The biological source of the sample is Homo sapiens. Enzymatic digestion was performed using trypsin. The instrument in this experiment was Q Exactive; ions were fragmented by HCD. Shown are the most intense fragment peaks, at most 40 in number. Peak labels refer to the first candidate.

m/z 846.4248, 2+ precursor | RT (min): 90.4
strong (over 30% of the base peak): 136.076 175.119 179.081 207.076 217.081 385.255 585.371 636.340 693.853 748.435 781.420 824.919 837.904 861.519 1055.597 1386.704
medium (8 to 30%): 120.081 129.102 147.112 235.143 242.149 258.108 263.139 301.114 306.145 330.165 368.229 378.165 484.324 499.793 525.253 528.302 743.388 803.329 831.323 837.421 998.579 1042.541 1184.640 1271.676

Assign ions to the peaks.
  136.076 imm Y
  175.119 y1
  179.081 a1
  207.076 b1
  217.081 SE internal
  306.145 b2
  368.229 y3-NH3
  385.255 y3
  484.324 y4
  499.793 y8++
  528.302 y9++
  585.371 y5
  636.340 y11++
  693.853 y12++
  743.388 y13++
  748.435 y6
  803.329 a7
  831.323 b7
  837.421 prec-H2O++
  837.904 prec-NH3++
  861.519 y7
  998.579 y8
  1055.597 y9
  1184.640 y10
  1271.676 y11
  1386.704 y12

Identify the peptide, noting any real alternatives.
[Carbamyl]-YVDSEGHLYTVPIR
How sure: 85%
Other possibilities: another sequence or form - 15%

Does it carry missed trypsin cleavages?
No, none.

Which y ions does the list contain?
y1, y3, y4, y5, y6, y7, y8, y9, y10, y11, y12 and y13.

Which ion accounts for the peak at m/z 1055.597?
At m/z 1055.597: y9, corresponding to the last 9 residues (GHLYTVPIR), charge 1+.

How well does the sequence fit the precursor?
The theoretical value, m/z 846.4230, yields a relative error of +2.1 ppm.